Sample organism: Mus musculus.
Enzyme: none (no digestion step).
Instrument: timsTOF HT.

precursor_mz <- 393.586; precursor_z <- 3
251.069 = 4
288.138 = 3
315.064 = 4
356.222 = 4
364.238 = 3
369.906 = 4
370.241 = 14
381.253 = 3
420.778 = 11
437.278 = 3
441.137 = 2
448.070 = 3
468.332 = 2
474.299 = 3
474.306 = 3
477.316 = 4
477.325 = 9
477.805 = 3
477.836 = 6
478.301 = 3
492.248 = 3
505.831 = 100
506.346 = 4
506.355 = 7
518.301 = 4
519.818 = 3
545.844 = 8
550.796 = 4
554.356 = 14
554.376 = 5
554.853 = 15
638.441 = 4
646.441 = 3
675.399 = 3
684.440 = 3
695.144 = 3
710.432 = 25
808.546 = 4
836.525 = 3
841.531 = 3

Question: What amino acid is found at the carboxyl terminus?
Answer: Arginine, written R.

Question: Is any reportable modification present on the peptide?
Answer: None.

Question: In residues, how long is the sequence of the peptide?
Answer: Number of residues: 11.

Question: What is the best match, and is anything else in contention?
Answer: APGIIPRISVR
Confidence in the match: 99%
Other candidates: none in contention

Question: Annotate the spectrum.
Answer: 364.238 -> y6++; 369.906 -> y10+++; 381.253 -> int. PGII; 420.778 -> y7++; 474.306 -> y4; 477.316 -> y8++; 505.831 -> y9++; 545.844 -> y10-NH3++; 554.356 -> y10++; 554.853 -> y10++ M+1; 710.432 -> y6-NH3